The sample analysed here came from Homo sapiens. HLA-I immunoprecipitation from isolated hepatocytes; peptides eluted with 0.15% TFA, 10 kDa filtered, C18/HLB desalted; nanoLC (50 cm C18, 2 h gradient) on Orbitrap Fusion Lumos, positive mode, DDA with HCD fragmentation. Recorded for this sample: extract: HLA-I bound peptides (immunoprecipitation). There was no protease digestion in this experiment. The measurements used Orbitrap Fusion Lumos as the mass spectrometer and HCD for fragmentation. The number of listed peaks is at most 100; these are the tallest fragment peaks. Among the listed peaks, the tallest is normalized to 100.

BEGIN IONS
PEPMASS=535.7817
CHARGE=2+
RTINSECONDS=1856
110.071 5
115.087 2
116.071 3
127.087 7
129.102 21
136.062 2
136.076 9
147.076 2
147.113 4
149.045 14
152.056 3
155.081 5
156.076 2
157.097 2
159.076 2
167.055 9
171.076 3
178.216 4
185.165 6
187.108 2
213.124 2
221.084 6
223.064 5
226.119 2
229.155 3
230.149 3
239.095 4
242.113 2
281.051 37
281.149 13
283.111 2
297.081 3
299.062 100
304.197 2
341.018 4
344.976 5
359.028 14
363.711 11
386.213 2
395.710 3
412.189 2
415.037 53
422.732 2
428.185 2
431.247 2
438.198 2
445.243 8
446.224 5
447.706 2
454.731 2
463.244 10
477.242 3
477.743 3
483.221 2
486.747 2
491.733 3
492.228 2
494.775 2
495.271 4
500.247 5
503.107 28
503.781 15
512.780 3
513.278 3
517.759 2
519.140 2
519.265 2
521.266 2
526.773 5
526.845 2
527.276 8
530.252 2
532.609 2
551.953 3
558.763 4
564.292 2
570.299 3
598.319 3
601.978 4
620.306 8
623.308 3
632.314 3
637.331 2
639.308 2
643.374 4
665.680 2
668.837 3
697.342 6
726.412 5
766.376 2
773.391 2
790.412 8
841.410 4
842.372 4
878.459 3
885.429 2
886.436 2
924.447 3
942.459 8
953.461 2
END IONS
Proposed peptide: KTKEGVM(ox)YV
How sure: 0.90
Not ruled out: none
Mods: oxidation on M7 | Formula: C47H79N11O15S | Mass error: +1.0 ppm | Backbone bonds with an ion: 5 of 8 | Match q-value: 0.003 | Measured neutral mass: 1069.549 Da | Residues the ladder does not order: K3-V6
Fragment matches: 136.076 (Imm-Y), 213.124 (b2-NH3+), 230.149 (b2+), 281.149 (y2+), 395.710 (b7++), 428.185 (y3+), 477.242 (b8++), 477.743 (b8++ iso1), 503.781 (precursor-CH4SO++), 526.773 (precursor-H2O++), 643.374 (b6+), 726.412 (b7-CH4SO+), 773.391 (b7-NH3+), 790.412 (b7+), 841.410 (y7+), 878.459 (y8-CH4SO+), 924.447 (y8-H2O+), 942.459 (y8+)